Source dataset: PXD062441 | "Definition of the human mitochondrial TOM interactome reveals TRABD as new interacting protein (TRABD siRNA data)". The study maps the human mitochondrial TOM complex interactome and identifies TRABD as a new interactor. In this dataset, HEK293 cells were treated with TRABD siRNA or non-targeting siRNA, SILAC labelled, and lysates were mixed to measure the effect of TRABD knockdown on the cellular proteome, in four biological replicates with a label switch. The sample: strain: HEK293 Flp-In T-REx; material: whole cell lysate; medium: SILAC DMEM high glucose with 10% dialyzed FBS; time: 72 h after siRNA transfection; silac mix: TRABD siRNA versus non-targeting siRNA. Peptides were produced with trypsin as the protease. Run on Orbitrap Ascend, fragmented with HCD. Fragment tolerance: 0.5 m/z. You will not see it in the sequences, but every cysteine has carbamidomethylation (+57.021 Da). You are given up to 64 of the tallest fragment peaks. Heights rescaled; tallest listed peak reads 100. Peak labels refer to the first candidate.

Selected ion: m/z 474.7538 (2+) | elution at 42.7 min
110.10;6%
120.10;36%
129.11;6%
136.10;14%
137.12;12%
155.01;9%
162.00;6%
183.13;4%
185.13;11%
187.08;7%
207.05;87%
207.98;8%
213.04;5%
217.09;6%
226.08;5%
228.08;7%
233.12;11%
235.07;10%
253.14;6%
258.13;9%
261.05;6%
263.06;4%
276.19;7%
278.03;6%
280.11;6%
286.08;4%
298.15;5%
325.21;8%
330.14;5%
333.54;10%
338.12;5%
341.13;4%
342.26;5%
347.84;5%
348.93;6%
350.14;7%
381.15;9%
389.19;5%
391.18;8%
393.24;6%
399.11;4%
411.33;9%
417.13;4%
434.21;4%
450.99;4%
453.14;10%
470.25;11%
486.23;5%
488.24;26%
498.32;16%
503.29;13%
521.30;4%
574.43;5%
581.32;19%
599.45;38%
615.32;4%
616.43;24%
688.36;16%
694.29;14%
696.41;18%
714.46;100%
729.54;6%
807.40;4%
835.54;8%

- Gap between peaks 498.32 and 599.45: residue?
  The gap is 101.13, which matches threonine (T), residue mass 101.05.

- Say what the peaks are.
  185.13 y1; 298.15 y2; 411.33 y3; 498.32 y4; 599.45 y5; 714.46 y6; 235.07 b2; 350.14 b3; 393.24 y3-H2O; 581.32 y5-H2O; 696.41 y6-H2O; 217.09 b2-H2O; 207.05 a2; 120.10 imm(F)

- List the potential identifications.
  - SFDTSLIR(+10), probability 99%

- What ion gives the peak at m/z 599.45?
  The peak at m/z 599.45 is y5: the last 5 residues (TSLIR), charge 1+.